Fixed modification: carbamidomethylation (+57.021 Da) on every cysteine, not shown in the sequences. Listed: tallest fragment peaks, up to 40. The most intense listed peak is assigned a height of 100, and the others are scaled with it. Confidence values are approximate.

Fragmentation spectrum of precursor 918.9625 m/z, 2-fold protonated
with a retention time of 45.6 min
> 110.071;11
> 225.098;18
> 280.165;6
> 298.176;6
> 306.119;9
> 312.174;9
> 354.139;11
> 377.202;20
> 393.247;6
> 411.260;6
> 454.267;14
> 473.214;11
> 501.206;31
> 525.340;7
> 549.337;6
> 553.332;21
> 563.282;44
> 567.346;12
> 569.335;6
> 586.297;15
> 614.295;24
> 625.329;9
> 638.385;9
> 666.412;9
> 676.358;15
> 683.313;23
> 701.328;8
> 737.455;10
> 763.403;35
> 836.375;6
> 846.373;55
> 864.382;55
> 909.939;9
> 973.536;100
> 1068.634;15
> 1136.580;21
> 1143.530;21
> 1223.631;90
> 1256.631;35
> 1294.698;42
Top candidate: HSEFISYPISLWTEK, very high, 99%
Modified residues: none
Intensity explained: 78%
Backbone bonds with an ion: 10 of 14
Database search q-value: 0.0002
Protein: Histidine kinase/HSP90-like ATPase domain-containing protein (PPAR00522_LOCUS4329, A0A7S0YC02)
Neutral mass: 1835.910 Da
Order not fixed by the main ion series: H1-S2, P8-I9, T13-K15
Identified fragments: y3 at 377.202; y4 at 563.282; y5 at 676.358; y6 at 763.403; y8 at 973.536; y9 at 1136.580; y10 at 1223.631; b2 at 225.098; b3 at 354.139; b4 at 501.206; b5 at 614.295; b6 at 701.328; b7 at 864.382; b6-H2O at 683.313; b7-H2O at 846.373; b10-H2O at 1143.530; b11-H2O at 1256.631; a4 at 473.214; a5 at 586.297; parent-H2O++ at 909.939; int PIS-H2O at 280.165; int PIS at 298.176; int PISL at 411.260; Imm-H at 110.071

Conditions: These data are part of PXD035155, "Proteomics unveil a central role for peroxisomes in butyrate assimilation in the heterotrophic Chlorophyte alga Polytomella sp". The biological material was derived from Polytomella sp. SAG 198.80. Sample details: strain: SAG 198.80; material: cells; medium: HBP medium with butyrate (1 gC/L); time: exponential growth phase. The peptides come from proteins digested with trypsin. Spectra were acquired on Q Exactive HF.